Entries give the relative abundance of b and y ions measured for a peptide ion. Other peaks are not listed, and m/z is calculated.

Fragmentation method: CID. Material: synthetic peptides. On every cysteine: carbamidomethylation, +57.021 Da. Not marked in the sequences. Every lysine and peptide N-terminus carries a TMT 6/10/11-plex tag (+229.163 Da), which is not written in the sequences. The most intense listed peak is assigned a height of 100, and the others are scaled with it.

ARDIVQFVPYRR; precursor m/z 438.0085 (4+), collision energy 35
175.1190[14] = y1
229.1579[4] = b2^2+
230.8064[1] = y5^3+
286.6713[19] = b3^2+
296.1717[20] = y4^2+
301.2073[3] = b1
322.5154[2] = y7^3+
331.2201[2] = y2
343.2133[5] = b4^2+
345.7059[9] = y5^2+
355.5382[6] = y8^3+
392.7476[14] = b5^2+
419.2401[16] = y6^2+
456.7769[43] = b6^2+
457.3084[30] = b2
483.2694[26] = y7^2+
494.2834[7] = y3
525.6384[23] = b11^3+
530.3110[100] = b7^2+
532.8036[35] = y8^2+
572.3354[4] = b3
579.8453[24] = b8^2+
589.3456[19] = y9^2+
591.3362[35] = y4
628.3716[3] = b9^2+
646.8591[4] = y10^2+
690.4045[1] = y5
709.9033[3] = b10^2+
784.4879[1] = b5

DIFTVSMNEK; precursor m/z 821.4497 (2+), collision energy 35
345.1971[64] = b1
376.2757[32] = y1
458.2812[39] = b2
505.3183[16] = y2
605.3496[43] = b3
619.3613[29] = y3
706.3973[54] = b4
750.4017[31] = y4
805.4657[40] = b5
837.4338[100] = y5
892.4977[24] = b6
936.5022[43] = y6
1023.5382[6] = b7
1037.5498[60] = y7
1137.5812[11] = b8
1184.6183[61] = y8
1266.6238[23] = b9
1297.7024[29] = y9

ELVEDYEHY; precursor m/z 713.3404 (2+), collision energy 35
319.1401[18] = y2
359.2128[3] = b1
448.1827[3] = y3
472.2969[3] = b2
571.3653[6] = b3
611.2460[17] = y4
622.8035[100] = b8^2+
700.4079[9] = b4
726.2729[3] = y5
815.4348[48] = b5
855.3156[2] = y6
954.3840[1] = y7
978.4982[14] = b6
1067.4680[2] = y8
1107.5408[73] = b7

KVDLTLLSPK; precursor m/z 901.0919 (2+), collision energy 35
376.2757[28] = y1
473.3285[100] = y2
508.3312[7] = b5^2+
560.3605[40] = y3
564.8733[9] = b6^2+
587.4281[28] = b1
621.4153[5] = b7^2+
664.9313[6] = b8^2+
673.4446[16] = y4
686.4965[13] = b2
713.4577[2] = b9^2+
786.5287[14] = y5
801.5234[94] = b3
914.6075[12] = b4
1000.6604[53] = y7
1015.6552[17] = b5
1115.6874[13] = y8
1128.7393[30] = b6
1214.7557[18] = y9
1241.8234[55] = b7
1328.8553[48] = b8
1425.9081[1] = b9

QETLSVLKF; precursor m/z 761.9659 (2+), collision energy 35
358.2288[14] = b1
487.2714[23] = b2
523.3442[20] = y2
588.3190[15] = b3
636.4282[25] = y3
679.4264[100] = b8^2+
701.4031[18] = b4
735.4966[10] = y4
788.4351[15] = b5
822.5287[28] = y5
887.5035[13] = b6
935.6127[14] = y6
1000.5876[20] = b7
1036.6604[26] = y7
1165.7030[19] = y8